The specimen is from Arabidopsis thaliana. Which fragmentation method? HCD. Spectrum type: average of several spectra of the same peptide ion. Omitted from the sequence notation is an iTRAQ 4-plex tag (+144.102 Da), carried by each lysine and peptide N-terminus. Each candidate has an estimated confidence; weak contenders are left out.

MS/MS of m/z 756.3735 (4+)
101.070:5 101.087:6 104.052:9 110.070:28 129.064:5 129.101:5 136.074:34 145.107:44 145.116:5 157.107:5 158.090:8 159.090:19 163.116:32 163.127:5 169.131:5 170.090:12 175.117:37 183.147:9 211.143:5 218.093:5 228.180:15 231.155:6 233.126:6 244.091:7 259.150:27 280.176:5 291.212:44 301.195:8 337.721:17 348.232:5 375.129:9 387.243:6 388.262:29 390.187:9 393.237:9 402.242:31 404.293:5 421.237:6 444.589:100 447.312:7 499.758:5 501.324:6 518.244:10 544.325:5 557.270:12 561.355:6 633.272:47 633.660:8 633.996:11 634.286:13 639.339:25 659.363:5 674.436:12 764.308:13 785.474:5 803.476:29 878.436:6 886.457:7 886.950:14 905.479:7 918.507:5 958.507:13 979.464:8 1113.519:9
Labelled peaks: {"y1 +R": 175.117, "y2 +K": 447.312, "y3 +N": 561.355, "y4 +I": 674.436, "y4++": 337.721, "y5 +E": 803.476, "y5++": 402.242, "y6 +D": 918.507, "y12++": 958.507, "y12+++": 639.339, "b1 +N": 259.150, "b2 +M": 390.187, "b3 +Q": 518.244, "b4 +D": 633.272, "b5 +M": 764.308, "y1-H2O": 157.107, "y1-NH3": 158.090, "y3-NH3": 544.325, "y5-H2O": 785.474, "y5-H2O++": 393.237, "a1": 231.155, "int(QD)": 244.091, "int(MQD)": 375.129, "int(NK)": 387.243, "imm(Q)": 101.070, "imm(M)": 104.052, "imm(Y)": 136.074, "tag ion": 145.107, "b4 isotope": 634.286}
Sequences that fit: {"NMQDMVEDYRNKYEDEINKR": 0.99}
Modifications: only the fixed ones | Chemical formula: C119[13C]9H204N35[15N]3O42S2 | Order not shown by the fragments: V6-D8, Y9-E14